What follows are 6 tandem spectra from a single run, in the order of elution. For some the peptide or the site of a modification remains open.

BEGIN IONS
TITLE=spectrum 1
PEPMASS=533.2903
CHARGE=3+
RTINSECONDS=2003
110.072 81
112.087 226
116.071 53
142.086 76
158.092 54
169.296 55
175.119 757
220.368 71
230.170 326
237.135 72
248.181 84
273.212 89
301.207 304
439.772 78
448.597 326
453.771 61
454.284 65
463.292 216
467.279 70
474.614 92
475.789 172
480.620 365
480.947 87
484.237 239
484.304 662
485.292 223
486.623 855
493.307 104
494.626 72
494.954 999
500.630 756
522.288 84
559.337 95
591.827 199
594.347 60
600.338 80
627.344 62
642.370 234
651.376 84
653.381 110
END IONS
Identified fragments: 175.119 y1 +R; 301.207 b1 +[TMT6plex]-A; 485.292 b3 +PS; 653.381 b5 +PA; 453.771 b7^2 +PR; 158.092 y1-NH3; 594.347 y5-H3PO4; 600.338 y11-H3PO4^2; 467.279 b3-H2O; 273.212 a1; 500.630 prec-H3PO4^3; 112.087 Imm-R-NH3; 230.170 intact tag
Putative peptide: [TMT6plex]-APSPAPRPPS[Phospho]RR
Conf.: probable
Monoisotopic mass: 1596.8453 Da; Explained intensity: 36%; Backbone bonds with an ion: 5 of 11; Species: Mus musculus

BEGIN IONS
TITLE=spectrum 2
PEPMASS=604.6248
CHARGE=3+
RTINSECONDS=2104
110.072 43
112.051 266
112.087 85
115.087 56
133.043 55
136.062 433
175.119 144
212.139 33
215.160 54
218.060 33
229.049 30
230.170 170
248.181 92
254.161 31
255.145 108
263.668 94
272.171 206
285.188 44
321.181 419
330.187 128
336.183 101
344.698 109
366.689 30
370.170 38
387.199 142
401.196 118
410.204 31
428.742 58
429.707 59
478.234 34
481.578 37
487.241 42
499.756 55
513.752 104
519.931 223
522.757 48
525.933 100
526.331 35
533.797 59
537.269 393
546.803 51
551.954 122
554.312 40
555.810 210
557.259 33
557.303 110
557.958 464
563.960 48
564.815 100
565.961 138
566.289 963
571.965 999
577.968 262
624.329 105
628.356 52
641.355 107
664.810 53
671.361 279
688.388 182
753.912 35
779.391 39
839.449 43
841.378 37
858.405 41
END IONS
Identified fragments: 175.119 y1 +R; 272.171 y2 +P; 688.388 y5 +PYR; 344.698 y5^2; 428.742 y7^2 +PA; 537.269 y9^2 +C[Carbamidomethyl]G; 370.170 b4^2; 254.161 y2-H2O; 255.145 y2-NH3; 671.361 y5-NH3; 336.183 y5-NH3^2; 839.449 y7-NH3; 664.810 y12-H3PO4^2; 526.331 b3-H3PO4; 263.668 b3-H3PO4^2; 641.355 b4-H3PO4; 321.181 b4-H3PO4^2; 401.196 b5-H3PO4^2; 858.405 b6-H3PO4; 429.707 b6-H3PO4^2; 478.234 b7-H3PO4^2; 513.752 b8-H3PO4^2; 571.965 prec-H3PO4^3; 218.060 int(C[Carbamidomethyl]G); 112.087 Imm-R-NH3; 133.043 Imm-C(cam); 230.170 intact tag
Putative peptide: [TMT6plex]-RAS[Phospho]DC[Carbamidomethyl]GPAPYRPR
Conf.: confident
Monoisotopic mass: 1810.8501 Da; Explained intensity: 46%; Backbone bonds with an ion: 5 of 12; Species: Mus musculus

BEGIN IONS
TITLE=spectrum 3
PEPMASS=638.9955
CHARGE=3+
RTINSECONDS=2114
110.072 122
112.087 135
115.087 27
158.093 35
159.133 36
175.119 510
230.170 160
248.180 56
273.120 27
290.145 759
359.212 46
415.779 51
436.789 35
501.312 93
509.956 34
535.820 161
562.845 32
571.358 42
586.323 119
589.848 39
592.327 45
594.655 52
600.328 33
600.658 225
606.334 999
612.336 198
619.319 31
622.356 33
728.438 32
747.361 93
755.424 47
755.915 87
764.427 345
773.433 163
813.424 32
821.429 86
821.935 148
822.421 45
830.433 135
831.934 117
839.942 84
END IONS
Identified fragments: 175.119 y1 +R; 290.145 y2 +D; 747.361 y7; 359.212 b1 +[TMT6plex]-E; 436.789 b3^2 +K[TMT6plex]R; 501.312 b4^2 +E; 813.424 b10^2; 158.093 y1-NH3; 273.120 y2-NH3; 535.820 b5-H3PO4^2; 764.427 b10-H3PO4^2; 821.935 b11-H3PO4^2; 606.334 prec-H3PO4^3; 112.087 Imm-R-NH3; 230.170 intact tag
Putative peptide: [TMT6plex]-EK[TMT6plex]RES[Phospho]VVSGDDR
Conf.: confident
Monoisotopic mass: 1913.9614 Da; Explained intensity: 64%; Backbone bonds with an ion: 6 of 11; Species: Mus musculus

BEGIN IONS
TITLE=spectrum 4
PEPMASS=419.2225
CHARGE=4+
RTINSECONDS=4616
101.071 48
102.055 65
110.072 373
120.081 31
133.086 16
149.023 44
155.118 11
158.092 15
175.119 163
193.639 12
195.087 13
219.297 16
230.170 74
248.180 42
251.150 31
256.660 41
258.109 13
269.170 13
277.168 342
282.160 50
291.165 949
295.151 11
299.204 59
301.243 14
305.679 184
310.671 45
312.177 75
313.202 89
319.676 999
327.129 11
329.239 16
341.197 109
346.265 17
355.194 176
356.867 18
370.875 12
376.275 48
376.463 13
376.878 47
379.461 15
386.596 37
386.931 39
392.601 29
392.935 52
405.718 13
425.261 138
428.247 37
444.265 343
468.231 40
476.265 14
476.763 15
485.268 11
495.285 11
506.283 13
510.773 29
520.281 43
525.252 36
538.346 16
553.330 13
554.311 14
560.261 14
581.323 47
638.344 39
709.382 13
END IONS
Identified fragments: 175.119 y1 +R; 312.177 y2 +H; 425.261 y3 +L; 538.346 y4 +I; 193.639 b1^2 +[TMT6plex]-R; 468.231 b6^2; 525.252 b7^2 +N; 158.092 y1-NH3; 295.151 y2-NH3; 256.660 b3-H3PO4^2; 313.202 b4-H3PO4^2; 476.265 b7-H3PO4^2; 110.072 Imm-H; 230.170 intact tag; 476.763 b7-H3PO4^2 iso1
Putative peptide: [TMT6plex]-RGS[Phospho]LPDNSILHR
Conf.: confident
Monoisotopic mass: 1672.8613 Da; Explained intensity: 21%; Backbone bonds with an ion: 7 of 11; Species: Mus musculus

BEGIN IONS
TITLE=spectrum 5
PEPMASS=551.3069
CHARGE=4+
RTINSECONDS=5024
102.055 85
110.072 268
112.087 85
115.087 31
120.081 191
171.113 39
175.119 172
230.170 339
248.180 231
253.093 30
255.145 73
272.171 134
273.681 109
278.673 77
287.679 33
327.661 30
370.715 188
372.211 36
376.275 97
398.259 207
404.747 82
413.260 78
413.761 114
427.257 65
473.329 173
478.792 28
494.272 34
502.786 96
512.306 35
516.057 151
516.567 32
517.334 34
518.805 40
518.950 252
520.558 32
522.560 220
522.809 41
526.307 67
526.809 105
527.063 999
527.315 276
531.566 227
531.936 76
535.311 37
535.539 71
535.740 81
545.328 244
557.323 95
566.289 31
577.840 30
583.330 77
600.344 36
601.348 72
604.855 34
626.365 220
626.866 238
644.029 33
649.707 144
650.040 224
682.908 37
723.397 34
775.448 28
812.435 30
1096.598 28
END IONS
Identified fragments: 376.275 y1 +K[TMT6plex]; 473.329 y2 +P; 478.792 y6^2; 527.315 y7^2 +P; 577.840 y8^2 +T; 626.365 y9^2 +P; 682.908 y10^2 +L; 287.679 b3^2 +[TMT6plex]-SRT; 518.805 y7-NH3^2; 557.323 b3-NH3; 278.673 b3-H2O^2; 370.715 b5-H3PO4^2; 427.257 b6-H3PO4^2; 526.307 b8-H3PO4^2; 566.289 b8-H2O^2; 526.809 prec-H3PO4^4; 102.055 Imm-E; 112.087 Imm-R-NH3; 230.170 intact tag; 626.866 y9^2 iso1
Putative peptide: [TMT6plex]-SRTPS[Phospho]LPTPPTREPK[TMT6plex]
Conf.: possible
Other contenders: [TMT6plex]-SRT[Phospho]PSLPTPPTREPK[TMT6plex] (unlikely); [TMT6plex]-S[Phospho]RTPSLPTPPTREPK[TMT6plex] (unlikely)
Species: Mus musculus

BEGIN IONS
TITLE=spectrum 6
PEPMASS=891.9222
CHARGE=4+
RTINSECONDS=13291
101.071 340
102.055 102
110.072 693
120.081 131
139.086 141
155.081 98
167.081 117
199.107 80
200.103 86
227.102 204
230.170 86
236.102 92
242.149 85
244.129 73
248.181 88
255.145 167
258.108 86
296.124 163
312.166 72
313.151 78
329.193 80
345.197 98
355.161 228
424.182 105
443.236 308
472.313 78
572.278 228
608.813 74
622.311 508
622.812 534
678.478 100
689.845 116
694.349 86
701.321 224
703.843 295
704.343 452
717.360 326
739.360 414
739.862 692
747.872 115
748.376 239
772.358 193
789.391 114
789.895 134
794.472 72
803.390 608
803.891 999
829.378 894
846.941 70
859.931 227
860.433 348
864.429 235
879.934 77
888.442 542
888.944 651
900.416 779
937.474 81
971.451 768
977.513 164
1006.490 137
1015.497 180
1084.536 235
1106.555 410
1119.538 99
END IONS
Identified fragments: 329.193 y3 +GPR; 443.236 y5 +GG; 572.278 y6 +E; 701.321 y7 +E; 772.358 y8 +A; 829.378 y9 +G; 900.416 y10 +A; 971.451 y11 +A; 1084.536 y12 +L; 345.197 b1 +[TMT6plex]-D; 717.360 b5; 864.429 b6 +F; 977.513 b7 +I; 1106.555 b8 +E; 622.311 b9^2 +H; 703.843 b10^2 +Y; 739.360 b11^2 +A; 803.390 b12^2 +Q; 859.931 b13^2 +L; 888.442 b14^2 +G; 255.145 y2-NH3; 312.166 y3-NH3; 879.934 b14-NH3^2; 155.081 int(GP); 199.107 int(PE-CO); 200.103 int(AQ); 227.102 int(PE); 242.149 int(QL); 258.108 int(EQ); 355.161 int(PEQ); 101.071 Imm-Q; 102.055 Imm-E; 110.072 Imm-H; 120.081 Imm-F; 230.170 intact tag; 622.812 b9^2 iso1; 704.343 b10^2 iso1; 739.862 b11^2 iso1; 803.891 b12^2 iso1; 860.433 b13^2 iso1; 888.944 b14^2 iso1
Putative peptide: [TMT6plex]-DSLGDFIEHYAQLGPSS[Phospho]PEQLAAGAEEGGGPR
Conf.: probable
Other contenders: [TMT6plex]-DSLGDFIEHYAQLGPS[Phospho]SPEQLAAGAEEGGGPR (unlikely)
Monoisotopic mass: 3563.6409 Da; Explained intensity: 84%; Backbone bonds with an ion: 20 of 31; Species: Mus musculus

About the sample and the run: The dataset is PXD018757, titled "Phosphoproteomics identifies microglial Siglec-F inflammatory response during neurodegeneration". The sample analysed here came from Mus musculus. Recorded for this sample: method: TMT labelled, phosphopeptide enrichment, LC-MS/MS. Proteolysis: trypsin. The method of fragmentation was HCD.